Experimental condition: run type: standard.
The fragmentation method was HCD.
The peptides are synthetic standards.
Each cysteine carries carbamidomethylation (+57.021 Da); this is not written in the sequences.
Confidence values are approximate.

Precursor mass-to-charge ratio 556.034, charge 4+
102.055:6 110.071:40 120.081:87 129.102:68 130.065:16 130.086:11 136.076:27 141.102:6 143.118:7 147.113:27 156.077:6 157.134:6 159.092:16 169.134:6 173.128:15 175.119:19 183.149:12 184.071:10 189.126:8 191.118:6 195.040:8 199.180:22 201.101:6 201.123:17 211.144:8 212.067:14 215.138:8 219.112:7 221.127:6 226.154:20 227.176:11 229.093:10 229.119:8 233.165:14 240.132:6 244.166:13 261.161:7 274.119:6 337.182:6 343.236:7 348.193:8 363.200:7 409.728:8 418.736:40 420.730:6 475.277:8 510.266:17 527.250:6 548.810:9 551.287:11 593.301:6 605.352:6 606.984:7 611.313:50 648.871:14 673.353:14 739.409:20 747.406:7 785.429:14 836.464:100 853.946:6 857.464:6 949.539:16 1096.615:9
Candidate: NNASQHSWSLFLPKTFSTR
Confidence: 99%
Modified residues: none
Matched intensity: 63%
Bond coverage: 13 of 18
Explained peaks: 110.071 imm H; 120.081 imm F; 159.092 imm W; 173.128 internal-SL-CO; 175.119 y(1); 183.149 internal-LP-CO; 201.101 a(2); 201.123 internal-SL; 211.144 internal-LP; 212.067 b(2)-NH3; 226.154 internal-PK; 229.093 b(2); 233.165 internal-LF-CO; 261.161 internal-LF; 274.119 internal-SW; 348.193 internal-SLF; 363.200 y(3); 409.728 y(7)-H2O++; 418.736 y(7)++; 475.277 y(8)++; 510.266 y(4); 548.810 y(9)++; 593.301 y(5)-H2O; 605.352 y(10)++; 611.313 y(5); 648.871 y(11)++; 739.409 y(6); 785.429 y(13)++; 836.464 y(7); 853.946 y(14)++; 949.539 y(8); 1096.615 y(9)